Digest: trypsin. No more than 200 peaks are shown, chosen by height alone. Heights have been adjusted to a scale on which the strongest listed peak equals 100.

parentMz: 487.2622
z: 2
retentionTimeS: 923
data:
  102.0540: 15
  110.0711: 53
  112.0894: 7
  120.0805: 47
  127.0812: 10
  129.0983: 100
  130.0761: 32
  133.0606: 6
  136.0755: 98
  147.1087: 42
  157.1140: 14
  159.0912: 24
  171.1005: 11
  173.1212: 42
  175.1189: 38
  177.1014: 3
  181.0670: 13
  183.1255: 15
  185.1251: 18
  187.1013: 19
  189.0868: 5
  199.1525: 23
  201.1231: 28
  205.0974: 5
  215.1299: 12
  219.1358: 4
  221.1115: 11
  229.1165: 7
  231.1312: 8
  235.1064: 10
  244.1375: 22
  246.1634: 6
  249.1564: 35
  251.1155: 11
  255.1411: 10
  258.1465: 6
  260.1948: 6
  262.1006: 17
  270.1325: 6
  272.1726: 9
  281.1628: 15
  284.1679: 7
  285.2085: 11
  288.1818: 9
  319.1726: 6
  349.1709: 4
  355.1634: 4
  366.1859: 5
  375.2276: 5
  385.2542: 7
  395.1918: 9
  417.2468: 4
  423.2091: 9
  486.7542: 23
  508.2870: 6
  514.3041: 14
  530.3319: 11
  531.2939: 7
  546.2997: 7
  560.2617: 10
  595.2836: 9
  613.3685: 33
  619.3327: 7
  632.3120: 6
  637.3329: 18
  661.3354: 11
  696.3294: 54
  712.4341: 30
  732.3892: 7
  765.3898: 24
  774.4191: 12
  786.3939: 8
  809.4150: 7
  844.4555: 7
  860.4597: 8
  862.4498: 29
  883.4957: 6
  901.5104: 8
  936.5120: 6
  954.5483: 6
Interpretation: NM[Oxidation]VVEIPR
Estimated probability: 90%
PTMs: oxidation on M2
Precursor mass error: +3.7 ppm
Observed mass: 972.510 Da
Peak identities: y1 at 175.1189, y5 at 613.3685, y6 at 712.4341, immonium E at 102.0540, y4 at 514.3041, y2-NH3 at 255.1411, y2 at 272.1726, y3 at 385.2542